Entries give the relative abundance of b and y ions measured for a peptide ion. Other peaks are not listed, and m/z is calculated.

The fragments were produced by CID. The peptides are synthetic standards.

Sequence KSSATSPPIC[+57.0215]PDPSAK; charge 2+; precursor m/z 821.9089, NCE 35
(303.166, 1) b_3
(305.182, 2) y_3
(374.203, 1) b_4
(402.235, 65) y_4
(435.240, 1) b_9^2
(444.218, 1) y_8^2
(475.251, 2) b_5
(515.255, 1) b_10^2
(517.262, 1) y_5
(541.271, 4) y_10^2
(562.283, 16) b_6
(584.787, 1) y_11^2
(614.314, 9) y_6
(621.295, 1) b_12^2
(635.311, 1) y_12^2
(659.336, 2) b_7
(669.822, 1) b_13^2
(714.345, 1) y_14^2
(748.856, 2) b_15^2
(756.389, 2) b_8
(757.861, 4) y_15^2
(774.345, 12) y_7
(869.473, 11) b_9
(887.429, 1) y_8
(984.482, 5) y_9
(1029.503, 11) b_10
(1081.535, 63) y_10
(1126.556, 1) b_11
(1168.567, 14) y_11
(1241.583, 100) b_12
(1269.614, 7) y_12
(1338.636, 1) b_13
(1340.651, 2) y_13
(1425.668, 1) b_14
(1427.683, 2) y_14
(1496.705, 3) b_15
(1514.716, 3) y_15

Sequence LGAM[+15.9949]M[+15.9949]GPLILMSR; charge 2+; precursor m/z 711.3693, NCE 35
(242.150, 3) b_3
(262.151, 13) y_2
(389.185, 10) b_4
(393.191, 37) y_3
(415.252, 2) y_7^2
(506.276, 100) y_4
(517.280, 3) y_9^2
(536.221, 10) b_5
(590.798, 22) y_10^2
(593.242, 7) b_6
(619.360, 28) y_5
(626.317, 28) y_11^2
(654.827, 14) y_12^2
(690.295, 6) b_7
(732.444, 1) y_6
(803.379, 15) b_8
(829.496, 30) y_7
(886.518, 61) y_8
(916.463, 40) b_9
(1029.547, 24) b_10
(1033.553, 30) y_9
(1160.588, 12) b_11
(1180.589, 2) y_10
(1247.620, 6) b_12
(1251.626, 1) y_11
(1308.647, 1) y_12

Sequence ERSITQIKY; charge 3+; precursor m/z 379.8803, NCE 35
(182.081, 91) y_1
(187.095, 24) b_3^2
(212.134, 15) y_3^2
(276.163, 50) y_4^2
(286.151, 5) b_2
(294.161, 68) b_5^2
(310.176, 24) y_2
(326.687, 71) y_5^2
(358.190, 54) b_6^2
(373.183, 3) b_3
(414.732, 12) b_7^2
(423.260, 100) y_3
(426.745, 6) y_7^2
(486.267, 63) b_4
(504.795, 8) y_8^2
(551.319, 90) y_4
(587.315, 13) b_5
(652.366, 20) y_5
(715.373, 3) b_6
(765.451, 1) y_6
(828.457, 9) b_7
(852.483, 1) y_7

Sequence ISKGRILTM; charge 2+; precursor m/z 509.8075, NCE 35
(150.058, 3) y_1
(201.123, 7) b_2
(251.106, 19) y_2
(271.674, 1) b_5^2
(328.216, 2) b_6^2
(329.218, 2) b_3
(364.190, 3) y_3
(384.758, 9) b_7^2
(386.240, 1) b_4
(409.749, 91) y_7^2
(435.282, 44) b_8^2
(453.265, 100) y_8^2
(477.274, 13) y_4
(542.341, 4) b_5
(633.375, 3) y_5
(655.425, 14) b_6
(690.397, 53) y_6
(768.509, 33) b_7
(818.492, 22) y_7
(869.557, 5) b_8
(905.524, 12) y_8

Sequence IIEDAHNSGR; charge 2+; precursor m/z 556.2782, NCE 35
(175.119, 21) y_1
(227.175, 33) b_2
(232.140, 2) y_2
(285.641, 3) y_5^2
(319.172, 9) y_3
(321.159, 9) y_6^2
(340.174, 18) b_6^2
(356.218, 22) b_3
(397.196, 5) b_7^2
(433.215, 28) y_4
(440.712, 9) b_8^2
(443.194, 49) y_8^2
(469.222, 9) b_9^2
(471.245, 38) b_4
(499.736, 100) y_9^2
(542.282, 17) b_5
(570.274, 41) y_5
(641.311, 42) y_6
(679.341, 41) b_6
(756.338, 70) y_7
(793.384, 7) b_7
(880.416, 16) b_8
(885.381, 61) y_8
(937.437, 52) b_9

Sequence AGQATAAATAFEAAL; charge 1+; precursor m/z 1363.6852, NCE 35
(403.219, 1) y_4
(429.209, 1) b_5
(500.246, 1) b_6
(550.287, 1) y_5
(571.283, 2) b_7
(621.324, 1) y_6
(642.321, 6) b_8
(722.372, 1) y_7
(743.368, 5) b_9
(793.409, 2) y_8
(814.405, 9) b_10
(864.446, 2) y_9
(935.483, 1) y_10
(961.474, 14) b_11
(1036.531, 1) y_11
(1090.516, 28) b_12
(1107.568, 1) y_12
(1161.553, 55) b_13
(1232.591, 100) b_14
(1235.627, 1) y_13
(1292.648, 1) y_14

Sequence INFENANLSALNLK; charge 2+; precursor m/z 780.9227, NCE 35
(228.134, 6) b_2
(260.197, 5) y_2
(374.240, 32) y_3
(375.203, 13) b_3
(472.282, 1) y_9^2
(487.324, 33) y_4
(504.245, 10) b_4
(529.304, 3) y_10^2
(558.361, 40) y_5
(593.825, 1) y_11^2
(618.288, 10) b_5
(645.393, 100) y_6
(667.359, 52) y_12^2
(689.325, 16) b_6
(724.381, 12) y_13^2
(758.477, 37) y_7
(803.368, 11) b_7
(872.520, 70) y_8
(916.452, 27) b_8
(943.557, 35) y_9
(1003.484, 9) b_9
(1057.600, 77) y_10
(1074.521, 11) b_10
(1186.643, 36) y_11
(1187.605, 35) b_11
(1301.648, 11) b_12
(1333.711, 40) y_12
(1414.733, 13) b_13
(1447.754, 1) y_13

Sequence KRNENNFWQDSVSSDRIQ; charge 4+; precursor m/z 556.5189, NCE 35
(200.127, 1) b_3^2
(260.160, 3) y_2
(266.148, 1) y_4^2
(285.203, 3) b_2
(301.819, 1) b_7^3
(309.664, 4) y_5^2
(353.180, 46) y_6^2
(363.846, 1) b_8^3
(399.246, 1) b_3
(402.714, 10) y_7^2
(406.532, 3) b_9^3
(416.262, 4) y_3
(444.874, 5) b_10^3
(446.230, 3) y_8^2
(452.225, 2) b_7^2
(473.885, 36) b_11^3
(503.744, 2) y_9^2
(506.908, 36) b_12^3
(528.289, 4) b_4
(531.289, 32) y_4
(535.918, 22) b_13^3
(564.929, 4) b_14^3
(603.271, 3) b_15^3
(609.294, 8) b_9^2
(618.321, 29) y_5
(642.332, 1) b_5
(655.305, 19) b_16^3
(666.808, 15) b_10^2
(693.000, 88) b_17^3
(698.991, 4) y_17^3
(705.353, 99) y_6
(710.324, 83) b_11^2
(734.347, 1) y_12^2
(756.375, 1) b_6
(759.858, 100) b_12^2
(791.368, 1) y_13^2
(803.374, 9) b_13^2
(804.421, 8) y_7
(846.890, 1) b_14^2
(848.390, 1) y_14^2
(891.453, 1) y_8
(903.443, 1) b_7
(904.403, 1) b_15^2
(912.911, 1) y_15^2
(969.932, 1) y_16^2
(982.454, 1) b_16^2
(1134.539, 1) y_10

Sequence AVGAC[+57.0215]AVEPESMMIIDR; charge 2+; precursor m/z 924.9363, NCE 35
(290.146, 1) y_2
(299.171, 1) b_4
(403.230, 7) y_3
(459.202, 4) b_5
(516.314, 6) y_4
(530.239, 9) b_6
(546.265, 1) y_9^2
(610.786, 1) y_10^2
(629.308, 17) b_7
(647.354, 7) y_5
(660.320, 2) y_11^2
(695.839, 1) y_12^2
(758.350, 29) b_8
(775.854, 6) y_13^2
(778.395, 3) y_6
(811.373, 4) y_14^2
(865.427, 5) y_7
(889.418, 3) y_16^2
(984.445, 1) b_10
(994.470, 2) y_8
(1071.478, 1) b_11
(1091.522, 100) y_9
(1202.518, 8) b_12
(1220.565, 67) y_10
(1319.633, 23) y_11
(1333.558, 3) b_13
(1390.671, 11) y_12
(1446.643, 5) b_14
(1550.701, 4) y_13
(1559.727, 4) b_15
(1621.738, 1) y_14
(1678.760, 1) y_15

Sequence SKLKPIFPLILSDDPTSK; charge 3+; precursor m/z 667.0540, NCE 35
(216.134, 2) b_2
(229.160, 1) b_4^2
(234.145, 1) y_2
(274.140, 1) y_5^2
(329.218, 2) b_3
(334.229, 1) b_6^2
(335.193, 1) y_3
(375.169, 1) y_7^2
(407.763, 2) b_7^2
(431.711, 3) y_8^2
(432.245, 25) y_4
(456.289, 5) b_8^2
(457.313, 6) b_4
(488.253, 6) y_9^2
(512.831, 35) b_9^2
(547.272, 12) y_5
(554.366, 1) b_5
(569.373, 100) b_10^2
(593.322, 20) y_11^2
(625.915, 97) b_11^2
(662.299, 2) y_6
(723.398, 1) y_13^2
(726.945, 10) b_13^2
(749.331, 73) y_7
(771.924, 2) y_14^2
(784.458, 20) b_14^2
(814.519, 15) b_7
(835.972, 2) y_15^2
(862.415, 56) y_8
(883.509, 5) b_16^2
(892.514, 10) y_16^2
(911.571, 1) b_8
(927.025, 3) b_17^2
(956.561, 1) y_17^2
(975.499, 17) y_9
(1024.655, 8) b_9
(1088.583, 3) y_10
(1137.739, 4) b_10
(1185.636, 1) y_11
(1250.823, 1) b_11
(1332.705, 1) y_12

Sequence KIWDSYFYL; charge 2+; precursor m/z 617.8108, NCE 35
(242.186, 2) b_2
(295.165, 43) y_2
(397.198, 1) b_6^2
(428.266, 9) b_3
(442.234, 13) y_3
(470.732, 5) b_7^2
(543.293, 17) b_4
(552.263, 77) b_8^2
(605.297, 7) y_4
(630.325, 6) b_5
(692.329, 4) y_5
(793.388, 20) b_6
(807.356, 6) y_6
(940.456, 100) b_7
(993.435, 7) y_7
(1103.520, 57) b_8
(1106.519, 1) y_8

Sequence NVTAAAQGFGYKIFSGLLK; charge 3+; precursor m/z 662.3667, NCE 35
(187.144, 1) y_3^2
(214.119, 4) b_2
(259.171, 1) y_5^2
(260.197, 1) y_2
(315.166, 1) b_3
(373.281, 1) y_3
(386.203, 1) b_4
(389.247, 1) y_7^2
(430.302, 1) y_4
(453.295, 1) y_8^2
(457.241, 1) b_5
(517.334, 1) y_5
(528.278, 1) b_6
(534.826, 1) y_9^2
(563.337, 2) y_10^2
(604.807, 1) b_12^2
(636.871, 1) y_11^2
(656.336, 1) b_7
(661.349, 1) b_13^2
(664.403, 1) y_6
(665.382, 1) y_12^2
(713.358, 1) b_8
(729.411, 3) y_13^2
(734.883, 1) b_14^2
(764.930, 7) y_14^2
(777.487, 1) y_7
(778.399, 1) b_15^2
(800.448, 12) y_15^2
(806.910, 1) b_16^2
(835.967, 20) y_16^2
(860.426, 1) b_9
(886.491, 100) y_17^2
(905.582, 1) y_8
(917.448, 1) b_10
(936.025, 1) y_18^2
(1068.645, 1) y_9
(1080.511, 1) b_11
(1125.667, 1) y_10
(1208.606, 1) b_12
(1272.735, 1) y_11
(1321.690, 1) b_13
(1329.757, 1) y_12
(1457.815, 1) y_13